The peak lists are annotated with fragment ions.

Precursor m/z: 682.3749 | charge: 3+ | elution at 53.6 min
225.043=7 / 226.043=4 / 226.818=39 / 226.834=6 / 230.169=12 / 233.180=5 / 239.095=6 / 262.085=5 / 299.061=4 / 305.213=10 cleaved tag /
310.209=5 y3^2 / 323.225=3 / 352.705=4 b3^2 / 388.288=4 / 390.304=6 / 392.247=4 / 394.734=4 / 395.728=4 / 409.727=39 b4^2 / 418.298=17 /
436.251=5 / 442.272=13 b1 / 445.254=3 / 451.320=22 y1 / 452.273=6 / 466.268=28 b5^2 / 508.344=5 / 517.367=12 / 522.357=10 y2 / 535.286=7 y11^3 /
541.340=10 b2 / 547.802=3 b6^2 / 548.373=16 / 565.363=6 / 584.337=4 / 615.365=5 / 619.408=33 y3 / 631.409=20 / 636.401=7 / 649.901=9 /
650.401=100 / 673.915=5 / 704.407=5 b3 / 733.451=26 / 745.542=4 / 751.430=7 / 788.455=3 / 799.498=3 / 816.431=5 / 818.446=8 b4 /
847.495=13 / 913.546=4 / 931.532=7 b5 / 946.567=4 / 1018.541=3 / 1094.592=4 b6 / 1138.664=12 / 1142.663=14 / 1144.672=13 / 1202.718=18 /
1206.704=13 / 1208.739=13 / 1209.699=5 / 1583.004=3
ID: [+304.2071]-HVYNLYM[+15.9949]NAPAK[+304.2071] - 98%
Molecular formula: C81[13C]14H147N19[15N]4O24S | Mass error: -1.6 ppm | Matched intensity: 30% | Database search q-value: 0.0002 | Protein: Putative glycosyltransferase (Bd1868, Q6MLY5) | Location: 109-120 | Protein's organism: Bdellovibrio bacteriovorus | Order not shown by the fragments: M7-A9
Likely interfering peptide: [+304.2071]-LVNPANK[+304.2071], charge 2, m/z 682.43; its peaks: 517.367 [b2], 565.363 [y2], 631.409 [b3], 636.401 [y3], 733.451 [y4], 799.498 [b5], 847.495 [y5], 913.546 [b6], 946.567 [y6]

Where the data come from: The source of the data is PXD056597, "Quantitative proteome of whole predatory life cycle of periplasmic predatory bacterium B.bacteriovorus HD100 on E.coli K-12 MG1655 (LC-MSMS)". This sample is of Bdellovibrio bacteriovorus HD100 origin. Digestion protease: trypsin. Source instrument: Orbitrap Fusion Lumos.